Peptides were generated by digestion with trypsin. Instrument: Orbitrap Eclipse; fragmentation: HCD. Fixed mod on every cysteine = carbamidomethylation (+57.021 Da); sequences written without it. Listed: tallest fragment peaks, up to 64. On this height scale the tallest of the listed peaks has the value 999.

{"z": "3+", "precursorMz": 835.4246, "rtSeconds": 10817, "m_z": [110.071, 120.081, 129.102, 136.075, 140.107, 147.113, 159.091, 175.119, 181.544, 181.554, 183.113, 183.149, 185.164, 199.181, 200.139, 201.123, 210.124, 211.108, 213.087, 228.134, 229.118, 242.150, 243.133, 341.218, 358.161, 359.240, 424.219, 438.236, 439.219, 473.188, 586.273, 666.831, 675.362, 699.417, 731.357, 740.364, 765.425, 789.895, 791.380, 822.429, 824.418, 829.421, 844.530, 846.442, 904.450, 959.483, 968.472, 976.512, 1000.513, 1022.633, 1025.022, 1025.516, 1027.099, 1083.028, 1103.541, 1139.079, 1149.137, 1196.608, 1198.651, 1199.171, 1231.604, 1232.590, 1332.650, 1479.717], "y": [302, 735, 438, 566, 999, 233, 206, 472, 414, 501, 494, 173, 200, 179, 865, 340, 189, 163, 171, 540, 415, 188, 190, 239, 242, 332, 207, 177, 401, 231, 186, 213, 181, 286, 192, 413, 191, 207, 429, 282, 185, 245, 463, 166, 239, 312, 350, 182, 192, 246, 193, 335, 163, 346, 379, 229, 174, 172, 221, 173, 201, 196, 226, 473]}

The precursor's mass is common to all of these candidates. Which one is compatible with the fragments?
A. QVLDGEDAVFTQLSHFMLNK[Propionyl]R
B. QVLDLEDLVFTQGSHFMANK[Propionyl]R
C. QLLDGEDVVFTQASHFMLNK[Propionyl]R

Candidate B, QVLDLEDLVFTQGSHFMANK[Propionyl]R. Match counts for b and y ions: 6 for A, 18 for B and 3 for C.

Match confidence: 85%
Ions assigned: Imm-H (110.071) | Imm-F (120.081) | y1 (175.119) | a2 (200.139) | internal-LD-CO (201.123) | b2-H2O (210.124) | b2-NH3 (211.108) | b2 (228.134) | internal-LD (229.118) | internal-LE (243.133) | b3 (341.218) | internal-DLE (358.161) | y2 (359.240) | b4-H2O (438.236) | b4-NH3 (439.219) | internal-DLED (473.188) | y11++ (666.831) | y5 (675.362) | y12-H2O++ (731.357) | y12++ (740.364) | y13++ (789.895) | y6 (822.429) | prec-H2O+++ (829.421) | y14++ (846.442) | y7 (959.483) | y16++ (968.472) | y17++ (1025.022) | y17++ isotope (1025.516) | y9 (1103.541) | y19++ (1139.079) | y10 (1231.604) | y11 (1332.650) | y12 (1479.717)